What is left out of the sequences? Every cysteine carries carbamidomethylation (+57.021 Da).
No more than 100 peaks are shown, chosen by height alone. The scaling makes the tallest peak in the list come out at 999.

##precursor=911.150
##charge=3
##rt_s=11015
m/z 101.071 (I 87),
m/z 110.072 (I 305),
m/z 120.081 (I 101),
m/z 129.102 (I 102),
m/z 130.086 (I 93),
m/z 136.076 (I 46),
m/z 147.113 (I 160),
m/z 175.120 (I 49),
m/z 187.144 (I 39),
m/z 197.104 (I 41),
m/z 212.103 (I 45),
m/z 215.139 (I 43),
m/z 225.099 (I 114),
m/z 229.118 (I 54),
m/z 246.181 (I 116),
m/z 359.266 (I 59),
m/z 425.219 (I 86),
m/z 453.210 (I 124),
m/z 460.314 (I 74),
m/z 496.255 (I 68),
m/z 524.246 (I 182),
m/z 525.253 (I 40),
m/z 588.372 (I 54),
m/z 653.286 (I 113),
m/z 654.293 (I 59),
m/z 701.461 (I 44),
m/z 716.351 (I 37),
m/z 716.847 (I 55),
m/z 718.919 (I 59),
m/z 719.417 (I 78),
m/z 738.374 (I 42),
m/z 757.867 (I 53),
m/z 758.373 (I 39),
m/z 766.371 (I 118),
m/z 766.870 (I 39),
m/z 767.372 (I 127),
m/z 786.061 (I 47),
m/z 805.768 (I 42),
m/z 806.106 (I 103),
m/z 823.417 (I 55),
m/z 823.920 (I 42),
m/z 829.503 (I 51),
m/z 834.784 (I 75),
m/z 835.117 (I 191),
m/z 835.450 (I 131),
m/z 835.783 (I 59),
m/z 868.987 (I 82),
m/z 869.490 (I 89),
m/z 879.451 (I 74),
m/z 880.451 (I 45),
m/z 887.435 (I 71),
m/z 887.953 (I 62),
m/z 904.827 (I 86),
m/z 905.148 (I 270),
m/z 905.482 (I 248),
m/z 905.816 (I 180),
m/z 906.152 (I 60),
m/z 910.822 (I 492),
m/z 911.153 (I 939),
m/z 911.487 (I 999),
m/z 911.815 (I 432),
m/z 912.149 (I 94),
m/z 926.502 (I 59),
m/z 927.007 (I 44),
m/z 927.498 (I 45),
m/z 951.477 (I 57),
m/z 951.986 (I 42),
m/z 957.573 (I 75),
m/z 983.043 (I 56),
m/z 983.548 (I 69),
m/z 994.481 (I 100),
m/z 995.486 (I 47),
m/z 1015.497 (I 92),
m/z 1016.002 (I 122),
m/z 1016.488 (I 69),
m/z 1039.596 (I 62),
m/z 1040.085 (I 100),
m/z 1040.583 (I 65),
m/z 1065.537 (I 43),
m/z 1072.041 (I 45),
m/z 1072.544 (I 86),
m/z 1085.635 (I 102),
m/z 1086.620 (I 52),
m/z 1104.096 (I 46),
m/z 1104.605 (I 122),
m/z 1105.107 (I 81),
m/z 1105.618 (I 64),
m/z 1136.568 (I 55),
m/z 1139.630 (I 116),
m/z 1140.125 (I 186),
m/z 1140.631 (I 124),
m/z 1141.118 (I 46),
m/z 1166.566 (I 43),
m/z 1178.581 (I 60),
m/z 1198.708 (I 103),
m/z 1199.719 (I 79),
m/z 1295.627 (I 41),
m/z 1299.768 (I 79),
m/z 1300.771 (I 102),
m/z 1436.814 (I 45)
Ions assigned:
147.113	y1+ +K
246.181	y2+ +V
359.266	y3+ +L
460.314	y4+ +T
588.372	y5+ +Q
701.461	y6+ +I
829.503	y7+ +Q
957.573	y8+ +Q
1085.635	y9+ +Q
1198.708	y10+ +L
1299.768	y11+ +T
1436.814	y12+ +H
718.919	y12++
868.987	y15++ +ATQ
926.502	y16++ +D
983.043	y17++ +L
1039.596	y18++ +L
1104.096	y19++ +E
1139.630	y20++ +A
805.768	y21+++ +H
834.784	y22+++ +S
229.118	b2+ +LD
453.210	b4+ +SH
524.246	b5+ +A
653.286	b6+ +E
766.371	b7+ +L
879.451	b8+ +L
994.481	b9+ +D
1065.537	b10+ +A
1166.566	b11+ +T
716.351	b13++ +QH
823.417	b15++ +TL
887.435	b16++ +Q
951.477	b17++ +Q
1015.497	b18++ +Q
1072.041	b19++ +I
129.102	y1-H2O+
130.086	y1-NH3+
757.867	b14-H2O++
496.255	a5+
738.374	a7+
904.827	parent-H2O+++
905.148	parent-NH3+++
910.822	parent+++
187.144	internal-TL-CO
197.104	internal-SH-CO
215.139	internal-TL
225.099	internal-SH
101.071	imm(Q)
110.072	imm(H)
525.253	b5+ 13C
654.293	b6+ 13C
716.847	b13++ 13C
719.417	y12++ 13C
758.373	b14-H2O++ 13C
767.372	b7+ 13C
806.106	y21+++ 13C
823.920	b15++ 13C
835.117	y22+++ 13C
835.450	y22+++ 13C2
835.783	y22+++ 13C3
869.490	y15++ 13C
880.451	b8+ 13C
905.482	parent-NH3+++ 13C
905.816	parent-NH3+++ 13C2
906.152	parent-NH3+++ 13C3
911.153	parent+++ 13C
911.487	parent+++ 13C2
911.815	parent+++ 13C3
927.007	y16++ 13C
951.986	b17++ 13C
983.548	y17++ 13C
995.486	b9+ 13C
1016.002	b18++ 13C
1072.544	b19++ 13C
1104.605	y19++ 13C
1105.107	y19++ 13C2
1105.618	y19++ 13C3
1140.125	y20++ 13C
1140.631	y20++ 13C2
1199.719	y10+ 13C
1300.771	y11+ 13C
Peptide: LDSHAELLDATQHTLQQQIQTLVK selected as M+1 - 90%
Formula: C118H196N34O40 | Backbone bonds with an ion: 22 of 23 | Observed mass: 2730.428 Da (M+1 peak)

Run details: Source organism: Homo sapiens. Experimental condition: material: formalin-fixed paraffin-embedded tumor tissue; clinical group: diffuse large B-cell lymphoma; mixed: patient tumor and super-SILAC cell line standard; extract: tryptic peptides, strong anion exchange fractionation. enzyme=trypsin. For these spectra the fragmentation method was HCD.